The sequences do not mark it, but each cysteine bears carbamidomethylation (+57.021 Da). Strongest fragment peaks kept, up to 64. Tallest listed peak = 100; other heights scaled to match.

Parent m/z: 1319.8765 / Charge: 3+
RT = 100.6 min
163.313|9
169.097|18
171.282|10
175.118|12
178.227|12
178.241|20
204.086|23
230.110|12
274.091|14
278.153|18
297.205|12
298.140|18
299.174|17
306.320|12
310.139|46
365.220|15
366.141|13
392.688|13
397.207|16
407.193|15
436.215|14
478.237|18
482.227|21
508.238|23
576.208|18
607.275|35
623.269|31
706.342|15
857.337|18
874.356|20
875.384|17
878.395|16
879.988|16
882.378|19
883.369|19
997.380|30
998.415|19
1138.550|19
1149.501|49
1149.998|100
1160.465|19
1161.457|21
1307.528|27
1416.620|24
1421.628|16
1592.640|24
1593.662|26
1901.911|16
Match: QGLEAMDEILS(+79.97)S(+79.97)PEPPDPAEVGDLFYDCVDTEMK
How sure: 90%
Also possible: nothing close
Molecular formula: C163H251N37O67P2S3
Error: +1.7 ppm
Share of listed intensity explained: 54%
Protein match: Secernin-1 (Scrn1, Q9CZC8)
Organism: Mus musculus
Stretches of unproven order: Q1-L3, E4-E8, I9-E14, P15-V21, G22-L24, C28-V29, M33-K34
Peak identities: 278.153: y2 | 298.140: int. PAE | 299.174: b3 | 310.139: int. PPD | 397.207: int. PAEV | 407.193: y3 | 482.227: b5-NH3 | 508.238: y4 | 607.275: int. PPDPAE | 623.269: y5 | 857.337: b8-NH3 | 874.356: b8 | 882.378: y7 | 997.380: y8 | 1149.501: y20(2+) | 1149.998: y20(2+)+i | 1160.465: y9 | 1307.528: y10 | 1592.640: y13

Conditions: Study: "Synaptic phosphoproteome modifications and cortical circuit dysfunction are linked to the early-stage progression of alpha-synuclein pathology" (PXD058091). Sample organism: Mus musculus. Conditions of this sample: strain: C57; material: sensorimotor cortex homogenate; treatment: alpha-synuclein preformed fibrils; time: 3 months post-injection; extract: phosphopeptide enrichment (PolyMAC). Peptides were generated by digestion with trypsin. Precursors were fragmented using HCD; instrument: Orbitrap Fusion Lumos.